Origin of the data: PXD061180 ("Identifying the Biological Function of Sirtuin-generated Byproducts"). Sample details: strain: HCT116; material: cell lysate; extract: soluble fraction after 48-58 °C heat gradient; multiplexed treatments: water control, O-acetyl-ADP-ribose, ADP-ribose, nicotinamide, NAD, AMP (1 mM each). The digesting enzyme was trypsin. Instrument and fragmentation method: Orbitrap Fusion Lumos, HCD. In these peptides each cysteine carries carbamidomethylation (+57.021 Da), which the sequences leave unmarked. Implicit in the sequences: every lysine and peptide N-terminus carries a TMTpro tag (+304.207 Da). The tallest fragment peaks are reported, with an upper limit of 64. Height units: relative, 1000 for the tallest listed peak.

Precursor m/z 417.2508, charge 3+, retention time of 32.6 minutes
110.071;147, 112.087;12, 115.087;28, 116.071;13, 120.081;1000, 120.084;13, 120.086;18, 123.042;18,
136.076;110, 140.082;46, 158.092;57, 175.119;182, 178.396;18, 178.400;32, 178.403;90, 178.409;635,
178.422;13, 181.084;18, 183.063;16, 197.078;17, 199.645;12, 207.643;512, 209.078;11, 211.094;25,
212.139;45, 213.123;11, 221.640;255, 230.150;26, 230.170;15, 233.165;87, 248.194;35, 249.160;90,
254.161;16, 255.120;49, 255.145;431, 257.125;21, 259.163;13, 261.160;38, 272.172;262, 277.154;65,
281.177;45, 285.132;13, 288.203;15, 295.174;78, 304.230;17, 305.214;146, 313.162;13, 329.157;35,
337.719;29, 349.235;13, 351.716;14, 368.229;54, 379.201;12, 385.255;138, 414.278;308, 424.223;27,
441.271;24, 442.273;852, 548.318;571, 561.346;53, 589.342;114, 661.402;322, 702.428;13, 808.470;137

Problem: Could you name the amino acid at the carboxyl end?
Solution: Residue: arginine (R).

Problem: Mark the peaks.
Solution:
* 175.119 = y(1)
* 272.172 = y(2)
* 385.255 = y(3)
* 548.318 = y(4)
* 661.402 = y(5)
* 808.470 = y(6)
* 442.273 = b(1)
* 221.640 = b(1)++
* 589.342 = b(2)
* 295.174 = b(2)++
* 702.428 = b(3)
* 351.716 = b(3)++
* 158.092 = y(1)-NH3
* 254.161 = y(2)-H2O
* 255.145 = y(2)-NH3
* 368.229 = y(3)-NH3
* 414.278 = a(1)
* 561.346 = a(2)
* 233.165 = int FL-CO
* 249.160 = int LY-CO
* 261.160 = int FL
* 277.154 = int LY
* 424.223 = int FLY
* 110.071 = immonium H
* 112.087 = immonium R-NH3
* 120.081 = immonium F
* 136.076 = immonium Y
* 305.214 = intact tag

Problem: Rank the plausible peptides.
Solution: HFLYLPR
Confidence: 99%

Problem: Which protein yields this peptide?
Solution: Trophoblast glycoprotein (TPBG, Q13641), residues 221 to 227.

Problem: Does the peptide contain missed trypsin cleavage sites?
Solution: No, none.

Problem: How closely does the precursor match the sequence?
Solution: Since the calculated m/z is 417.2507, the error works out to +0.2 ppm.